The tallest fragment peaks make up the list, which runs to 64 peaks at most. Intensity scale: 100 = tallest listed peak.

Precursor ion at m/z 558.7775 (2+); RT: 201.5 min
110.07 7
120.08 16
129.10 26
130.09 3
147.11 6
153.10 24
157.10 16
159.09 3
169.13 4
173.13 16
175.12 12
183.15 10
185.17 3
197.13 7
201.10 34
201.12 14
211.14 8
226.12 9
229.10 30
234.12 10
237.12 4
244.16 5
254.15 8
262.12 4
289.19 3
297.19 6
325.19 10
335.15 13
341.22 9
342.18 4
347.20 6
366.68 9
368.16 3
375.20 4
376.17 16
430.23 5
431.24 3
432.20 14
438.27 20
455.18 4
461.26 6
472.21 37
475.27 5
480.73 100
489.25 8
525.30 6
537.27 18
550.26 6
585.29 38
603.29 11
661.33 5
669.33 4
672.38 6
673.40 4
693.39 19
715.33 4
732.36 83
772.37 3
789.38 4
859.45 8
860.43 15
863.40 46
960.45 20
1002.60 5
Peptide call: (carb)-LPMFLHC(cam)R (99%)
Elemental formula: C49H77N15O11S2
Precursor mass error: +3.2 ppm
Share of listed intensity explained: 63%
Protein match: Deoxyribonuclease TATDN1 (TATDN1, Q6P1N9)
Protein's organism: Homo sapiens
Measured neutral mass: 1115.540 Da
Peak annotations: 110.07 (imm(H)), 120.08 (imm(F)), 129.10 (a1), 157.10 (b1), 175.12 (y1), 201.10 (internal PM-CO), 229.10 (internal PM), 254.15 (b2), 335.15 (y2), 366.68 (y5^2), 376.17 (internal PMF), 432.20 (y6^2), 455.18 (y3-NH3), 472.21 (y3), 480.73 (y7^2), 489.25 (internal PMFL), 550.26 (parent-NH3^2), 585.29 (y4), 715.33 (y5-NH3), 732.36 (y5), 863.40 (y6), 960.45 (y7)

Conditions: The sample analysed here came from Homo sapiens. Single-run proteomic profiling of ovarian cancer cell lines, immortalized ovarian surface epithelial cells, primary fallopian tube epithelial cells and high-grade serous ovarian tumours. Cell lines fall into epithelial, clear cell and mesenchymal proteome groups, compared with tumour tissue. Sample conditions: material: cell line; strain: KURAMOCHI. The digestion used trypsin. Peptide fragmentation: HCD.